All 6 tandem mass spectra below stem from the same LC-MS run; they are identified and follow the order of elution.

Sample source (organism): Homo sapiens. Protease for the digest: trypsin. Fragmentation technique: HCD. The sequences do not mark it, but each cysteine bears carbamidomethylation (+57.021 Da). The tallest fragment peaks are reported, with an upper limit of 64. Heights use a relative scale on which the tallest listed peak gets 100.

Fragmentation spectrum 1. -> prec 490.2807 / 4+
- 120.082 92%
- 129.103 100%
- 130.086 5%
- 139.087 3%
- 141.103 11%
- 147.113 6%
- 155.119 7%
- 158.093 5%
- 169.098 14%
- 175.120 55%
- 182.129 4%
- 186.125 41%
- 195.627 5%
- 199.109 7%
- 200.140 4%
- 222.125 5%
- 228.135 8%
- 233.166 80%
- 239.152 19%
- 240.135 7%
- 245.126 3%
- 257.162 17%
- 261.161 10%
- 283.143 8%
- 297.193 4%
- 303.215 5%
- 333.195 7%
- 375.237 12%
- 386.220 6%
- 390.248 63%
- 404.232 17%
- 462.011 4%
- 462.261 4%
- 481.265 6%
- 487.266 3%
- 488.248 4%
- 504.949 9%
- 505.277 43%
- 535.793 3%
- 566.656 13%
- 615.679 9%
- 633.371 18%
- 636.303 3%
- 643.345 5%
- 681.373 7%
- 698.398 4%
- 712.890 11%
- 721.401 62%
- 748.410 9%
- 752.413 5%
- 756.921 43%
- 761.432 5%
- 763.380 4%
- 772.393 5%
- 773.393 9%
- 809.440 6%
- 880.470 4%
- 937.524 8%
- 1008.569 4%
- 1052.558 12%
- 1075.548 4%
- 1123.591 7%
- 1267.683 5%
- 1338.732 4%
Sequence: LFGKAPLRENAQKDSKR
Estimated confidence: confident, 99%
Neutral mass: 1957.094 Da
Ions assigned:
175.120	y1
303.215	y2
390.248	y3
195.627	y3++
505.277	y4
169.098	y4+++
633.371	y5
761.432	y6
1075.548	y9
721.401	y12++
481.265	y12+++
756.921	y13++
504.949	y13+++
566.656	y15+++
615.679	y16+++
462.011	y16++++
261.161	b2
158.093	y1-NH3
487.266	y4-H2O
488.248	y4-NH3
712.890	y12-NH3++
748.410	y13-NH3++
233.166	a2
186.125	int(GK)
200.140	int(KA)
257.162	int(QK)
297.193	int(KAP)
333.195	int(FGK)
404.232	int(FGKA)
681.373	int(PLRENA)
120.082	Imm-F
462.261	y16++++ isotope

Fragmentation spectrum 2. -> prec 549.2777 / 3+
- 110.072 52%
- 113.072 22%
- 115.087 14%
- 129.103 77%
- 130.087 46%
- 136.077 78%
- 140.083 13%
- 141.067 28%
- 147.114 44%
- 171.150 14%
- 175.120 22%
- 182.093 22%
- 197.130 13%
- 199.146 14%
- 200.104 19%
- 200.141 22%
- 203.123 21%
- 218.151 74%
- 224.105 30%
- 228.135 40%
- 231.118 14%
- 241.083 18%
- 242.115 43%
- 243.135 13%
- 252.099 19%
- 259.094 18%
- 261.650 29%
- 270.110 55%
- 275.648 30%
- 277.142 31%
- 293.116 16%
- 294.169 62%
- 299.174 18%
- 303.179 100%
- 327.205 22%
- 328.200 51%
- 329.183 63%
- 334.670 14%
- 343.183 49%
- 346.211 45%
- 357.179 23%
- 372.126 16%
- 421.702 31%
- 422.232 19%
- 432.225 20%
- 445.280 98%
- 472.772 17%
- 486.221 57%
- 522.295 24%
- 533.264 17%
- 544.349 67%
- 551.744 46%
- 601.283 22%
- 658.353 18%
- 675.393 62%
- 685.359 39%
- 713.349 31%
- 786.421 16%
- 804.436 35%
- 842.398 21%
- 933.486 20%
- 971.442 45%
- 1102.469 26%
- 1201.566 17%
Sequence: HRQQYEEMVVQAK
Estimated confidence: confident, 99%
Neutral mass: 1644.811 Da
Ions assigned:
147.114	y1
218.151	y2
346.211	y3
445.280	y4
544.349	y5
675.393	y6
804.436	y7
933.486	y8
294.169	b2
422.232	b3
275.648	b4++
713.349	b5
357.179	b5++
842.398	b6
421.702	b6++
971.442	b7
486.221	b7++
1102.469	b8
551.744	b8++
601.283	b9++
129.103	y1-H2O
130.087	y1-NH3
200.141	y2-H2O
328.200	y3-H2O
329.183	y3-NH3
786.421	y7-H2O
277.142	b2-NH3
533.264	b4-NH3
685.359	a5
171.150	int(VV-CO)
199.146	int(VV)
200.104	int(QA)
203.123	int(MV-CO)
228.135	int(VQ)
231.118	int(MV)
241.083	int(EE-H2O)
259.094	int(EE)
293.116	int(YE)
299.174	int(VQA)
327.205	int(VVQ)
110.072	Imm-H
136.077	Imm-Y

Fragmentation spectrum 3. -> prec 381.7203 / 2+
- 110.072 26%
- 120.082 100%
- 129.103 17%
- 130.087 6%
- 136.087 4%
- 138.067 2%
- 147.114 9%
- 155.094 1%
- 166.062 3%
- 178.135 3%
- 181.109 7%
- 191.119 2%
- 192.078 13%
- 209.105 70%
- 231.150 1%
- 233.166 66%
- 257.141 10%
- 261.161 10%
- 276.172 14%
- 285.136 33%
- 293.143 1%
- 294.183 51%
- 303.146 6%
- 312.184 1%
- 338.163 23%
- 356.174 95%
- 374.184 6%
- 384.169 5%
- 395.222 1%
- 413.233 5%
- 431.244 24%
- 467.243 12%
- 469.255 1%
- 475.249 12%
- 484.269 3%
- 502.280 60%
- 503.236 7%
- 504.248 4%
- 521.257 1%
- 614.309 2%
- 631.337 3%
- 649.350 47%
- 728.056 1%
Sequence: LFAHFK
Estimated confidence: confident, 99%
Neutral mass: 761.426 Da
Ions assigned:
147.114	y1
294.183	y2
431.244	y3
502.280	y4
649.350	y5
261.161	b2
469.255	b4
129.103	y1-H2O
130.087	y1-NH3
276.172	y2-H2O
413.233	y3-H2O
484.269	y4-H2O
233.166	a2
181.109	int(AH-CO)
209.105	int(AH)
257.141	int(HF-CO)
285.136	int(HF)
356.174	int(FAH)
110.072	Imm-H
120.082	Imm-F

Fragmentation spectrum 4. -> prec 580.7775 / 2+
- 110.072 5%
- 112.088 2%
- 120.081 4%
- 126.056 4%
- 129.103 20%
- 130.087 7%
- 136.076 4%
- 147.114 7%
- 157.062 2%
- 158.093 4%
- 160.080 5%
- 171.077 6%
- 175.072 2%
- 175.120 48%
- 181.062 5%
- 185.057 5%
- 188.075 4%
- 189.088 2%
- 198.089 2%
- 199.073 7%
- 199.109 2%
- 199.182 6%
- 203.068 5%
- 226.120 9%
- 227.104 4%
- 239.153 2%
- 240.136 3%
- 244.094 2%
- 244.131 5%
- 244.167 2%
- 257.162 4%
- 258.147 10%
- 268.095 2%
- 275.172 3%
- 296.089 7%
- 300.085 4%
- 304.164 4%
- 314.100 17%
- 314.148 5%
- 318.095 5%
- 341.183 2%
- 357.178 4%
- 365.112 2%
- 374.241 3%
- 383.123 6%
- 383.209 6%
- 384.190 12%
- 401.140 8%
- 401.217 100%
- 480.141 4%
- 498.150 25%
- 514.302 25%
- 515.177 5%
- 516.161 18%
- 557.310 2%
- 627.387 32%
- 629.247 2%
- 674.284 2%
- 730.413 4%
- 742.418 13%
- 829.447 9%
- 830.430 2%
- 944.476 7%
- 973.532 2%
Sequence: Q(deam)SDSDLIPER
Estimated confidence: fairly confident, 95%
Neutral mass: 1159.540 Da
Ions assigned:
175.120	y1
304.164	y2
401.217	y3
514.302	y4
627.387	y5
742.418	y6
829.447	y7
944.476	y8
158.093	y1-NH3
383.209	y3-H2O
384.190	y3-NH3
199.073	b2-H2O
314.100	b3-H2O
516.161	b5-H2O
629.247	b6-H2O
189.088	a2
175.072	int(SD-CO)
185.057	int(SD-H2O)
199.109	int(PE-CO)
203.068	int(SD)
227.104	int(PE)
300.085	int(DSD-H2O)
318.095	int(DSD)
112.088	Imm-R-NH3

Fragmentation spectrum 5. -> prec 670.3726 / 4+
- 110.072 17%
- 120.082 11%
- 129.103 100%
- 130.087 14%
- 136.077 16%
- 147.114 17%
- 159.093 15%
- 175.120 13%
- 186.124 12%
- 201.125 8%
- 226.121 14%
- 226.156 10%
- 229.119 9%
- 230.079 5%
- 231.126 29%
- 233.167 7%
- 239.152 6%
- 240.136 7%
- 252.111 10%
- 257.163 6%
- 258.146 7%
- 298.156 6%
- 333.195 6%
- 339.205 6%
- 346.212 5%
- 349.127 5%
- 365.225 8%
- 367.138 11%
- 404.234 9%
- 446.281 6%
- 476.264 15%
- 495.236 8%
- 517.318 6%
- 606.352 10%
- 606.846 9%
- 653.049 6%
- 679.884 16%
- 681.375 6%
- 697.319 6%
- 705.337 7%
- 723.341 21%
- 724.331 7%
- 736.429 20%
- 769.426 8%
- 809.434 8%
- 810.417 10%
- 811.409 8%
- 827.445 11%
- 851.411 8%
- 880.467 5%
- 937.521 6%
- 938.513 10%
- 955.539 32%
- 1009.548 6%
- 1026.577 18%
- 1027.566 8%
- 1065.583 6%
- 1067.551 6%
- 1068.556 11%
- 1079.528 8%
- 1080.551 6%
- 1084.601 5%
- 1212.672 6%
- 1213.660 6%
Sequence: LDKHNDLGWKLFGKAPLRENAQK
Estimated confidence: fairly confident, 90%
Neutral mass: 2677.461 Da
Ions assigned:
147.114	y1
346.212	y3
955.539	y8
1026.577	y9
606.352	y11++
679.884	y12++
736.429	y13++
229.119	b2
723.341	b6
1079.528	b9
129.103	y1-H2O
130.087	y1-NH3
257.163	y2-H2O
258.146	y2-NH3
937.521	y8-H2O
938.513	y8-NH3
1009.548	y9-NH3
1027.566	y18-NH3++
1084.601	y19-NH3++
339.205	b3-H2O
476.264	b4-H2O
705.337	b6-H2O
201.125	a2
186.124	int(GK)
230.079	int(ND)
252.111	int(HN)
333.195	int(FGK)
367.138	int(HND)
404.234	int(FGKA)
446.281	int(KLFG)
495.236	int(DKHN)
681.375	int(PLRENA)
110.072	Imm-H
120.082	Imm-F
159.093	Imm-W

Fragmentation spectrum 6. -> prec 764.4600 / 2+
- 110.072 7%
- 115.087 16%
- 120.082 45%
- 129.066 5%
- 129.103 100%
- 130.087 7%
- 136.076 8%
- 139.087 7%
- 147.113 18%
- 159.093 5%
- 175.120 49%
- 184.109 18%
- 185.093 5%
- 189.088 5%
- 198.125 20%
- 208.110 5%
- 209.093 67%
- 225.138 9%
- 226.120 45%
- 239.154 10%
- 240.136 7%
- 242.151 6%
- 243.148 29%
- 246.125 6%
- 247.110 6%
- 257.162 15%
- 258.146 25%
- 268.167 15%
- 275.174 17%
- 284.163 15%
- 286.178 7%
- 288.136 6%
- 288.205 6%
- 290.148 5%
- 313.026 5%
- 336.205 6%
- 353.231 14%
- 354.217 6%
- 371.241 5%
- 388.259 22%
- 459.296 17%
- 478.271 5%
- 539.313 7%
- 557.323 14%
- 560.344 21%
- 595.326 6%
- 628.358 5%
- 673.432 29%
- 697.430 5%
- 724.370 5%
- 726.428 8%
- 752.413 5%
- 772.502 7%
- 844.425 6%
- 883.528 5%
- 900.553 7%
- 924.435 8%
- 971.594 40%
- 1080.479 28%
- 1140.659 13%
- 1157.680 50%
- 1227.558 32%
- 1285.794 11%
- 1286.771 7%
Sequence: NKKWAQVLTALQK
Estimated confidence: confident, 99%
Neutral mass: 1526.905 Da
Ions assigned:
147.113	y1
275.174	y2
388.259	y3
459.296	y4
560.344	y5
673.432	y6
772.502	y7
900.553	y8
971.594	y9
1157.680	y10
1285.794	y11
243.148	b2
371.241	b3
557.323	b4
628.358	b5
1140.659	b10
129.103	y1-H2O
130.087	y1-NH3
257.162	y2-H2O
258.146	y2-NH3
883.528	y8-NH3
225.138	b2-H2O
226.120	b2-NH3
353.231	b3-H2O
354.217	b3-NH3
539.313	b4-H2O
242.151	int(LQ)
268.167	int(LTA-H2O)
286.178	int(LTA)
159.093	Imm-W